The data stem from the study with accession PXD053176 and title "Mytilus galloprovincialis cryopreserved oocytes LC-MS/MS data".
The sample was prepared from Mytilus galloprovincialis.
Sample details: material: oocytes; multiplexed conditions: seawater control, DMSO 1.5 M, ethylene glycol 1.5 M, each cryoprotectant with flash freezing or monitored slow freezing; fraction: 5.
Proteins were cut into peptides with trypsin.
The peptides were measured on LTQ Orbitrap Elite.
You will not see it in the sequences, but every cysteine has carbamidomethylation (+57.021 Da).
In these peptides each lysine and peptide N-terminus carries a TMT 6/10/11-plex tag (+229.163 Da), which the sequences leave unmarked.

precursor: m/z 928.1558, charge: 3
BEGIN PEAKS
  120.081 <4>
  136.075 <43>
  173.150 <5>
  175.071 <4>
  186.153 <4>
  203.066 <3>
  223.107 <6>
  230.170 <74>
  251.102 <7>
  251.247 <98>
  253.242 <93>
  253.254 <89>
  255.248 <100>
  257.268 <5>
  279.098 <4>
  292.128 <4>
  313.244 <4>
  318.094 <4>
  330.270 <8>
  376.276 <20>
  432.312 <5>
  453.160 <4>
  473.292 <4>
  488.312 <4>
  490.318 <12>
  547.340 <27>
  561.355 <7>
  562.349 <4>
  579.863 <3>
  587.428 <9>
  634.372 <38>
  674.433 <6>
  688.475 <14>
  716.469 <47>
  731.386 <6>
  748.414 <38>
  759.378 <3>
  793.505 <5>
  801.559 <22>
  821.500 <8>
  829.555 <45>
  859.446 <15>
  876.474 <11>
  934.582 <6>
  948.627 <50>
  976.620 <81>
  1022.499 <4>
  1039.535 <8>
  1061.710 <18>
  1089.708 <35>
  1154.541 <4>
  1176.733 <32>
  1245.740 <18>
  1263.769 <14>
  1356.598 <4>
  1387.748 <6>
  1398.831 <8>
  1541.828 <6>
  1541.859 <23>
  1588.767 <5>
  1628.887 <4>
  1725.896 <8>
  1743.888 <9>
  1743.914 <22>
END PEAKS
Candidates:
1. KELFISSYDSDYQNSGNK (prob. 99%)
Modified residues: only the fixed ones | Molecular formula: C115[13C]12H195N26[15N]3O40 | Calculated mass: 2781.4430 Da | Mass error: +0.9 ppm | Cleavages seen: 16 of 17 | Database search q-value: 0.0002 | Taxon: Mytilus galloprovincialis | Residues the ladder does not order: Y8-D9
Peak identities:
ion	m/z
y1+	376.276
y2+	490.318
y3+	547.340
y4+	634.372
y5+	748.414
y6+	876.474
y7+	1039.535
b1+	587.428
b2+	716.469
b3+	829.555
b4+	976.620
b5+	1089.708
b6+	1176.733
b7+	1263.769
b9+	1541.859
b10+	1628.887
b11+	1743.914
y2-NH3+	473.292
y5-NH3+	731.386
y6-NH3+	859.446
y7-NH3+	1022.499
b6-H2O++	579.863
b11-H2O+	1725.896
a2+	688.475
a3+	801.559
a4+	948.627
a5+	1061.710
int SS	175.071
int DS	203.066
int SY-CO	223.107
int SY	251.102
int YD	279.098
int YQ	292.128
int DSD	318.094
int SSYD	453.160
Imm-F	120.081
Imm-Y	136.075
intact tag	230.170